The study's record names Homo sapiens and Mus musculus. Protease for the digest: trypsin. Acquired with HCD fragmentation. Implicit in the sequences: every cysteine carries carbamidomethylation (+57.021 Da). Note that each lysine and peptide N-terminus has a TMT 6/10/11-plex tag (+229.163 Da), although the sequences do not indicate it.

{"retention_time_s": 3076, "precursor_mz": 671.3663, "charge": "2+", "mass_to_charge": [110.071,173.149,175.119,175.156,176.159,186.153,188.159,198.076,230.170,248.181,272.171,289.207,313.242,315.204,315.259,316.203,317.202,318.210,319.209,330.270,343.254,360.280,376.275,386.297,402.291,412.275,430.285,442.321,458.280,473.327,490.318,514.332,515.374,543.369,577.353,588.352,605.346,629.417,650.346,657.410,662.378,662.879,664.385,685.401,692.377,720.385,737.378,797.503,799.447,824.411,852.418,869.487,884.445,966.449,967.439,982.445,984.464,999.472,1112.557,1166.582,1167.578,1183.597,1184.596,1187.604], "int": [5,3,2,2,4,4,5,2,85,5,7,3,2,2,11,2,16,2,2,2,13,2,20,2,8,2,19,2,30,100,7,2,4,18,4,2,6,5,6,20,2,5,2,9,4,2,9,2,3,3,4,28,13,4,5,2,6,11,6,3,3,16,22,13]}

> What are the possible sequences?
* LDFSCNK (prob. 0.99)

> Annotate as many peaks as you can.
376.275 y1, 490.318 y2, 650.346 y3, 737.378 y4, 884.445 y5, 999.472 y6, 343.254 b1, 458.280 b2, 605.346 b3, 692.377 b4, 852.418 b5, 966.449 b6, 982.445 y6-NH3, 315.259 a1, 430.285 a2, 577.353 a3, 664.385 a4, 824.411 a5, 230.170 tag ion

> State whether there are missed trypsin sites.
Missed sites: 0.

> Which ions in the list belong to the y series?
y1, y2, y3, y4, y5 and y6.

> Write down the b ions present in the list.
b1, b2, b3, b4, b5 and b6.